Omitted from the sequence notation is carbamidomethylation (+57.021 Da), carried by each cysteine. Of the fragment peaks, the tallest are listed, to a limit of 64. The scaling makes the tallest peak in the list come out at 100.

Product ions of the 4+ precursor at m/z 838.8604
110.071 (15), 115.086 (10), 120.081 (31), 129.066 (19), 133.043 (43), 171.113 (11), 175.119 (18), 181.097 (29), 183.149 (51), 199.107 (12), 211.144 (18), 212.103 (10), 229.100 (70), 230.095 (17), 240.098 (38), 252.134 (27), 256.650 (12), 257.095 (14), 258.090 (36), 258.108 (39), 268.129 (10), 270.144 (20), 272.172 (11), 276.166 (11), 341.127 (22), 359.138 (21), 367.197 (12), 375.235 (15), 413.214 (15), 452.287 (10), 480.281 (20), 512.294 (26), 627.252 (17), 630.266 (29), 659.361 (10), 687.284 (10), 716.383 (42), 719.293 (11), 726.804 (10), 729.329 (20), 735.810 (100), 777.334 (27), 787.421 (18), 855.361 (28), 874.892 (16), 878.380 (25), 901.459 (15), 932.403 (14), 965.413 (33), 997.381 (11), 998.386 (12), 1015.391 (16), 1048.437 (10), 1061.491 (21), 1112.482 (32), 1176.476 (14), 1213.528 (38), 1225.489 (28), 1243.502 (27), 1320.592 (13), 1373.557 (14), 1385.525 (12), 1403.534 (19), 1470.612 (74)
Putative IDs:
1. EQMPNHYDLDCPTAPIPCTFSTFGCHEK, 0.90
Monoisotopic mass: 3351.4093 Da; Matched intensity: 74%; Backbone bonds with an ion: 13 of 27; Protein match: TNF receptor-associated factor 6 (TRAF6, Q9Y4K3)
Fragment matches:
* 735.81 = y12 2+
* 1470.61 = y12
* 229.10 = MP internal
* 183.15 = PI-CO internal
* 133.04 = immonium C(cam)
* 258.11 = b2
* 1213.53 = y10
* 240.10 = b2-H2O
* 258.09 = CP internal
* 965.41 = y8
* 1112.48 = y9
* 120.08 = immonium F
* 630.27 = y5
* 181.10 = PT-H2O internal
* 1225.49 = b10-H2O
* 1243.50 = b10
* 777.33 = y6
* 252.13 = PTA-H2O internal
* 878.38 = y7
* 341.13 = CPT-H2O internal
* 359.14 = CPT internal
* 270.14 = PTA internal
* 480.28 = PTAPI internal
* 1403.53 = b11
* 211.14 = PI internal
* 230.10 = CP-CO internal
* 627.25 = PNHYD internal
* 1015.39 = b8
* 413.21 = y3
* 110.07 = immonium H
* 1373.56 = y11
* 367.20 = PTAP internal
* 199.11 = PT internal
* 998.39 = b8-H2O isotope
* 1385.53 = b11-H2O
* 719.29 = b6-H2O
* 997.38 = b8-H2O
* 171.11 = PT-CO internal
* 212.10 = PN internal
* 687.28 = y11 2+
* 726.80 = y12-H2O 2+

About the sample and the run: Origin (species): Homo sapiens. Sample conditions: clinical group: histologically normal; time: adult; material: gallbladder; extract: basic reversed-phase peptide fractionation; method: basic reversed-phase fractionation, LTQ Orbitrap Elite; fraction: 14. Digestion of the proteins employed trypsin. Fragmentation: HCD.